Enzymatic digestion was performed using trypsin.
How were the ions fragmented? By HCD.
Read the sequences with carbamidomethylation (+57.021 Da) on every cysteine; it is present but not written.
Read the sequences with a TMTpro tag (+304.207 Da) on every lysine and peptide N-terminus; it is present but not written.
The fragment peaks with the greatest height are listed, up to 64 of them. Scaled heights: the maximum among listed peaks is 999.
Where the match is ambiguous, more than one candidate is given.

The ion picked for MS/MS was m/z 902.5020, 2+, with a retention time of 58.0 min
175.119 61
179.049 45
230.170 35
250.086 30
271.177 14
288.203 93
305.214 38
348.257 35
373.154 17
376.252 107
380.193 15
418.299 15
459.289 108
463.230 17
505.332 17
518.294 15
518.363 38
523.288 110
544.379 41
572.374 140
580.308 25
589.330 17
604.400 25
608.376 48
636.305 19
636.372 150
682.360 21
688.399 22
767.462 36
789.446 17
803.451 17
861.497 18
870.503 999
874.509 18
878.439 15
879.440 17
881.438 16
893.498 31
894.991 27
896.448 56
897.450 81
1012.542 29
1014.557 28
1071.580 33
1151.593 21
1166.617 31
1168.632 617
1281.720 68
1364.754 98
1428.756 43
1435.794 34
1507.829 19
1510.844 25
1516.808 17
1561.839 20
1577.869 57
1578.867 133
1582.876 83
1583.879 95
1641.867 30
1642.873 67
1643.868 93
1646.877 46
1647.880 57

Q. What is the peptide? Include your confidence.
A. AM[Oxidation]IPGPQTVATEIR
Posterior probability: 99%

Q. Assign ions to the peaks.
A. {"y1": 175.119, "y2-NH3": 271.177, "y2": 288.203, "cleaved tag": 305.214, "a1": 348.257, "b1": 376.252, "internal-PGPQ": 380.193, "b2-CH4SO": 459.289, "y4": 518.294, "b2": 523.288, "b3-CH4SO": 572.374, "internal-PGPQTV": 580.308, "y5": 589.330, "a3": 608.376, "b3": 636.372, "y6": 688.399, "y7": 789.446, "parent-CH4SO^2": 870.503, "parent-H2O^2": 893.498, "y9": 1014.557, "y10": 1071.580, "y11": 1168.632, "y12": 1281.720, "y13-CH4SO": 1364.754, "y13": 1428.756, "b12": 1516.808}

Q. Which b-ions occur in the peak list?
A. b1, b2, b3 and b12.